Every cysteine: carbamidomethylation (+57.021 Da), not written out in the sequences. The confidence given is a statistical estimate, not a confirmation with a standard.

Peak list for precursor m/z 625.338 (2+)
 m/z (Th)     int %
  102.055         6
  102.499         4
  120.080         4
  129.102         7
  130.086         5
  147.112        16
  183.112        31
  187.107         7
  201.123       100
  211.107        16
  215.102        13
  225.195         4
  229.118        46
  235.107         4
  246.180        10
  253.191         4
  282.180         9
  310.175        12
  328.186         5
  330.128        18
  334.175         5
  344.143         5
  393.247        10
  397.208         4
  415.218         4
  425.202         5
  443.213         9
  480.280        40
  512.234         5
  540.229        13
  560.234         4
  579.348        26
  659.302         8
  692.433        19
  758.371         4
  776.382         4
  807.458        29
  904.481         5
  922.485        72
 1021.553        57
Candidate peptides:
1. EVVDDLVSFVK (99%)
Formula: C57H92N12O19
Monoisotopic mass: 1248.6602 Da
Share of listed intensity explained: 88%
Bonds covered: 9 of 10
Annotated peaks: 147.112 = y1; 246.180 = y2; 393.247 = y3; 480.280 = y4; 579.348 = y5; 692.433 = y6; 807.458 = y7; 922.485 = y8; 1021.553 = y9; 229.118 = b2; 328.186 = b3; 443.213 = b4; 129.102 = y1-18; 130.086 = y1-17; 904.481 = y8-18; 211.107 = b2-18; 310.175 = b3-18; 425.202 = b4-18; 540.229 = b5-18; 102.055 = a1; 201.123 = a2; 415.218 = a4; 187.107 = internal VS; 215.102 = internal VD; 235.107 = internal SF; 330.128 = internal VDD; 334.175 = internal VSF; 344.143 = internal DDL; 120.080 = Imm-F

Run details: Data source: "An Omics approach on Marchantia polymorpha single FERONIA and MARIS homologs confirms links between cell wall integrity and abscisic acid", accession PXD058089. Species of origin: Marchantia polymorpha. Experimental condition: run type: fraction series; material: thallus with rhizoids; pooled conditions: Tak-1, Tak-2, Mpfer-1, Mpmri-1; extract: strong cation exchange fractionation; fraction: SCX fraction 5. Digestion: trypsin. Acquisition details: instrument Q Exactive Plus, fragmentation HCD.